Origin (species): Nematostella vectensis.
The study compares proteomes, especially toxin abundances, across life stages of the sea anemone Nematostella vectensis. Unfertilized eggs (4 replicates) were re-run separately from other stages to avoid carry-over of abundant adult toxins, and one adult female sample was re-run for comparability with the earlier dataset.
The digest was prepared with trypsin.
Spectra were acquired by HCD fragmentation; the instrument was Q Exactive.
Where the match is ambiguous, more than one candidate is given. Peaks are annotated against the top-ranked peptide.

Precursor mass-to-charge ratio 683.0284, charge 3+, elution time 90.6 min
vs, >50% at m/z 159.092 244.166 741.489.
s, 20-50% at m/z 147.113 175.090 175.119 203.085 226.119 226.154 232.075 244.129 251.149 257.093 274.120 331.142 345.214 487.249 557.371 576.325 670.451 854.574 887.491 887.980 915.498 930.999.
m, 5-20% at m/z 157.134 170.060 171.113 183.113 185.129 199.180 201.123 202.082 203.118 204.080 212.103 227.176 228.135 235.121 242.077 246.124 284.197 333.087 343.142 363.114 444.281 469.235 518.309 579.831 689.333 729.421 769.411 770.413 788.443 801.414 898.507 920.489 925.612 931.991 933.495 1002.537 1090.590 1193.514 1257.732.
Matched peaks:
y1: 147.113
internal-AI-CO: 157.134
imm(W): 159.092
internal-VT-H2O: 183.113
internal-AI: 185.129
internal-LL-CO: 199.180
internal-VT: 201.123
y2-H2O: 226.154
internal-LL: 227.176
internal-DK: 244.129
y2: 244.166
a2: 246.124
b2: 274.120
b3-H2O: 343.142
y3: 345.214
y4: 444.281
y5: 557.371
y6: 670.451
y7: 741.489
y8: 854.574
y18(2+): 887.491
y9: 925.612
y19(2+): 930.999
b12: 1193.514
y13: 1257.732
Match: WSSGEDKSGSTAIALLVTPK, probability 0.99
Mods: none
Precursor mass error: +0.0 ppm
Explained intensity: 50%
Bond coverage: 12 of 19
Source protein: PPM-type phosphatase domain-containing protein (NEMVEDRAFT_v1g213347, A7SJS2)
Location: 122-141
Observed mass: 2046.063 Da
Order not fixed by the main ion series: S3-K7, S8-T11